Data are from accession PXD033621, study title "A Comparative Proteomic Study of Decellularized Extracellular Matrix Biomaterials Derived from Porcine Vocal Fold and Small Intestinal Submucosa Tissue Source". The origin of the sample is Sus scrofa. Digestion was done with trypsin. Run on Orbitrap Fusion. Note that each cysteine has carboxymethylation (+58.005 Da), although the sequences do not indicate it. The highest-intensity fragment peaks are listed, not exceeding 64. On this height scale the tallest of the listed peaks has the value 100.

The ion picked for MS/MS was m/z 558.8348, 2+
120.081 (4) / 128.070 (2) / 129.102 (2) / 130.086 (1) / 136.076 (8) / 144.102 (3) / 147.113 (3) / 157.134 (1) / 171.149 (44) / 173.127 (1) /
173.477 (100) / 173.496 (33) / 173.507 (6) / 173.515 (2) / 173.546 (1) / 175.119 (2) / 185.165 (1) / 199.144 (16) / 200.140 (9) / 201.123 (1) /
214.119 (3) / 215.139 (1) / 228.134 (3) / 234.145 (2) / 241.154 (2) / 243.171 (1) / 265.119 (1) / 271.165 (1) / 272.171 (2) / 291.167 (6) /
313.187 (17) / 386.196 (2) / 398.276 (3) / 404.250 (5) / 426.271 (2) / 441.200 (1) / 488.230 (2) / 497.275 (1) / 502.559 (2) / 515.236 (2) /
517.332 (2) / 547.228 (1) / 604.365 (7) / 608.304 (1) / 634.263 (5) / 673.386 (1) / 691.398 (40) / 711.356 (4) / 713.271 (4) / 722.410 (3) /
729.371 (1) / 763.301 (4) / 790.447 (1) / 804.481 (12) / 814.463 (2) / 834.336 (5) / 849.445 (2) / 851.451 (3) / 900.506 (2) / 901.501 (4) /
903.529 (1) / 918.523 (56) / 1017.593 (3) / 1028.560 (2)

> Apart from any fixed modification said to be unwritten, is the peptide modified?
No modifications to list.

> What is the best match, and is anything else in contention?
VVNISSLLGSK
Estimated probability: 99%

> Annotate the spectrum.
{"y1 +K": 147.113, "y2 +S": 234.145, "y3 +G": 291.167, "y4 +L": 404.250, "y5 +L": 517.332, "y6 +S": 604.365, "y7 +S": 691.398, "y8 +I": 804.481, "y9 +N": 918.523, "y10 +V": 1017.593, "b2 +VV": 199.144, "b3 +N": 313.187, "b4 +I": 426.271, "y1-H2O": 129.102, "y1-NH3": 130.086, "y7-H2O": 673.386, "y9-H2O": 900.506, "y9-NH3": 901.501, "a2": 171.149, "a4": 398.276, "int. IS-CO": 173.127, "int. NI-CO": 200.140, "int. IS": 201.123, "int. VN": 214.119, "int. NI": 228.134}

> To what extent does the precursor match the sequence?
A theoretical m/z of 558.8348 puts the error at 0.0 ppm.

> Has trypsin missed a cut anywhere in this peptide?
Zero.

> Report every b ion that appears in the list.
b2, b3 and b4.